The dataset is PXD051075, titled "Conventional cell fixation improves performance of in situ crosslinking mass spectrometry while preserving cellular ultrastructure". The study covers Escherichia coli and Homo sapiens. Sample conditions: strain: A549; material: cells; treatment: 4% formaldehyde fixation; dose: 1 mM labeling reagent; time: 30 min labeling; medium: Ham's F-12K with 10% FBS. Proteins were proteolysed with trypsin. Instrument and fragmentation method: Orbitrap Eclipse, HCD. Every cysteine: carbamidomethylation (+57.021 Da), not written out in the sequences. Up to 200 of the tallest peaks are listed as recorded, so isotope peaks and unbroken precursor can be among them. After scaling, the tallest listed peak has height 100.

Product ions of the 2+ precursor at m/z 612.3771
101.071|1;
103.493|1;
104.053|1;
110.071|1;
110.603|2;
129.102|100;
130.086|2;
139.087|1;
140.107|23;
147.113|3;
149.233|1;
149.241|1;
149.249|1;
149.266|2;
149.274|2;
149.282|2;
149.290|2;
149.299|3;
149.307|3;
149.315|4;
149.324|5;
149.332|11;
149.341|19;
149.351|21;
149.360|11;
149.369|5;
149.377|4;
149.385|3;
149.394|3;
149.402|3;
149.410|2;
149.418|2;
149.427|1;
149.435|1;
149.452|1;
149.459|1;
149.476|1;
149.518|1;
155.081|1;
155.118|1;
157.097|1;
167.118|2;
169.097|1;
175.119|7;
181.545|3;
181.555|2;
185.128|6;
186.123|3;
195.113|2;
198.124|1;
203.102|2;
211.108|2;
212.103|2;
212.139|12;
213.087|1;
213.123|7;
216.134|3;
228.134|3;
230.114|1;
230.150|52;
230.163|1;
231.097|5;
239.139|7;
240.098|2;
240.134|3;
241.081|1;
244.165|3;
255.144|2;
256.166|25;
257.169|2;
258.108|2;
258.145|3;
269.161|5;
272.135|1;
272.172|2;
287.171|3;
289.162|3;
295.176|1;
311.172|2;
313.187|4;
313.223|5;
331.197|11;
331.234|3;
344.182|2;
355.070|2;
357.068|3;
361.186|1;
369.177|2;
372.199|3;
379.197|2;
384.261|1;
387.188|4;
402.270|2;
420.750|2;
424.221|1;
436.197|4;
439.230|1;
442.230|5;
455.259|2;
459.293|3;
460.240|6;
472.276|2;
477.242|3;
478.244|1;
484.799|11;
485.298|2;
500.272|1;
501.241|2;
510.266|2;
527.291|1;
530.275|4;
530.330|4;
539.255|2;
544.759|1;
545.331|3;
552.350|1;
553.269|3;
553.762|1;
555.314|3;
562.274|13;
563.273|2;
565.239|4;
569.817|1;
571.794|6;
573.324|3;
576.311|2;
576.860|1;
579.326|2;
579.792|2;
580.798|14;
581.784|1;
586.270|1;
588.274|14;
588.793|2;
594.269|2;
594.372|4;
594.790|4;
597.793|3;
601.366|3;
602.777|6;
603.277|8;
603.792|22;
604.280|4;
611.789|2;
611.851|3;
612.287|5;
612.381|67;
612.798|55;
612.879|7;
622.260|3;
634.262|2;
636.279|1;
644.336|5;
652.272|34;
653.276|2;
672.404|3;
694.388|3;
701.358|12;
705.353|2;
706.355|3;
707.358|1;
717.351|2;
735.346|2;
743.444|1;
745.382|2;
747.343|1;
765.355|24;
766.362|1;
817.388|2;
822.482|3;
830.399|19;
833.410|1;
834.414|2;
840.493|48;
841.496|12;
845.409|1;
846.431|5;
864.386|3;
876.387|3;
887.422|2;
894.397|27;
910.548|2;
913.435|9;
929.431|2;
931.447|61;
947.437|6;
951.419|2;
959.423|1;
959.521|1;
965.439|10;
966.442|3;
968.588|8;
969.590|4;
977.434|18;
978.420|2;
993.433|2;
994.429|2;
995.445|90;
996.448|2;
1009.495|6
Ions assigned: 147.11 y1 +K; 331.23 y2 +K[Propionyl]; 402.27 y3 +A; 459.29 y4 +G; 530.33 y5 +A; 601.37 y6 +A; 672.40 y7 +A; 743.44 y8 +A; 840.49 y9 +P; 420.75 y9²⁺; 968.59 y10 +K; 484.80 y10²⁺; 576.86 y11²⁺ +K[Propionyl]; 256.17 b2 +AK[Propionyl]; 384.26 b3 +K; 552.35 b5 +PA; 822.48 b9; 129.10 y1-H2O; 130.09 y1-NH3; 313.22 y2-H2O; 239.14 b2-NH3; 612.38 precursor²⁺; 257.17 b2 M+1; 485.30 y10²⁺ M+1; 612.88 precursor²⁺ M+1; 841.50 y9 M+1; 969.59 y10 M+1
Candidates:
#1 AK[Propionyl]KPAAAAGAK[Propionyl]K (confidence 40%)
Observed mass: 1222.740 Da